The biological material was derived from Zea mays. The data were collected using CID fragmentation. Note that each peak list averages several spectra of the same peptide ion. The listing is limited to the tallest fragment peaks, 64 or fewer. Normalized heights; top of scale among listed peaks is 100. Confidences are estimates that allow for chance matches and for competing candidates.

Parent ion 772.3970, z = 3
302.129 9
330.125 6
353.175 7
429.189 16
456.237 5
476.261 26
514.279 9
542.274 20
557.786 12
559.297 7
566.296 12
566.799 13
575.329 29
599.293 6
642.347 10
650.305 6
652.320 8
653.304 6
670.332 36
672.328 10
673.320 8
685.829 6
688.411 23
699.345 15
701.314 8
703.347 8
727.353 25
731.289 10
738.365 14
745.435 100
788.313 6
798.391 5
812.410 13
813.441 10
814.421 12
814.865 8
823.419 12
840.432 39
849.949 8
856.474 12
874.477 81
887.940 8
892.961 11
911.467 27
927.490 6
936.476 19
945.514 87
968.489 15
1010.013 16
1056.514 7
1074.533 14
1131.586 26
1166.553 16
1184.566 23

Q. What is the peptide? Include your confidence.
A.
- VAEELQGLAGSEWAEGLVETVK, 0.99

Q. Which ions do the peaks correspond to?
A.
mz,ion
330.125,int AEE
429.189,b4
476.261,y4
514.279,a5
542.274,b5
557.786,y10-NH3²⁺
566.296,y10²⁺
566.799,y10²⁺ M+1
575.329,y5
652.320,b6-H2O
653.304,b6-NH3
670.332,b6
688.411,y6
727.353,b7
738.365,y14²⁺
745.435,y7
814.421,y16-H2O²⁺
823.419,y16²⁺
840.432,b8
856.474,y8-H2O
874.477,y8
911.467,b9
927.490,y9-H2O
945.514,y9
968.489,b10
1131.586,y10
1166.553,b12-H2O
1184.566,b12

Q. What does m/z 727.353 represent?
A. m/z: 727.353 | Ion: b7 | Description: the first 7 residues (VAEELQG), charge 1+

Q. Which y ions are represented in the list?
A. y4, y5, y6, y7, y8, y9, y10, y14 and y16.

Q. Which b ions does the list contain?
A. b4, b5, b6, b7, b8, b9, b10 and b12.

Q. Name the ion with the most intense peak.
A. m/z 745.435 is labelled y7, which refers to the last 7 residues (GLVETVK), charge 1+.